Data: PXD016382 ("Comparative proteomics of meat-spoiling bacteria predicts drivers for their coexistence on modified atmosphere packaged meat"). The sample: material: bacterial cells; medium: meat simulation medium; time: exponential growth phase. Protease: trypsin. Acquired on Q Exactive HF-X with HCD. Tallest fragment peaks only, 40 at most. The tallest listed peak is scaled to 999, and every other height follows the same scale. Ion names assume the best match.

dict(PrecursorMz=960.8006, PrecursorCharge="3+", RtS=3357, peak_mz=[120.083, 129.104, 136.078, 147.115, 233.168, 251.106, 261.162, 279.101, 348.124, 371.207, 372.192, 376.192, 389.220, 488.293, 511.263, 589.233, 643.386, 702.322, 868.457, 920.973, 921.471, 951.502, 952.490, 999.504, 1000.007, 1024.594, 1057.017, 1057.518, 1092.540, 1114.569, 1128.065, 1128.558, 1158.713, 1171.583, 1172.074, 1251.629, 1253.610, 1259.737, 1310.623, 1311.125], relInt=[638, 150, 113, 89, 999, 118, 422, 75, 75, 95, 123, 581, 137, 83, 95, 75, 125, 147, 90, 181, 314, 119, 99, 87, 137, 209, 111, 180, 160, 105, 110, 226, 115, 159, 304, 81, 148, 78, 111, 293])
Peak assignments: imm(F) at 120.08, y1-H2O at 129.10, imm(Y) at 136.08, y1 at 147.12, a2 at 233.17, int. YS at 251.11, b2 at 261.16, int. DY at 279.10, y3-H2O at 371.21, y3-NH3 at 372.19, b3 at 376.19, y3 at 389.22, y4 at 488.29, y16++ at 868.46, y9 at 951.50, y18++ at 999.50, y18++ 13C at 1000.01, y19++ at 1057.02, y19++ 13C at 1057.52, y20++ at 1092.54, y10 at 1114.57, y21++ at 1128.07, y21++ 13C at 1128.56, y22++ at 1171.58, y22++ 13C at 1172.07, y11 at 1251.63, b24++ at 1310.62, b24++ 13C at 1311.13
Likeliest peptide: FIDYSAADFDSGLVQHYGSFTAVQNK - probable, 90%
PTMs: none
Molecular formula: C131H186N32O42
Error: +13.8 ppm
Cleavages seen: 15 of 25
Measured neutral mass: 2879.380 Da
Order taken from the database: F1-I2, F9-D10, S11-Q15, G18-A22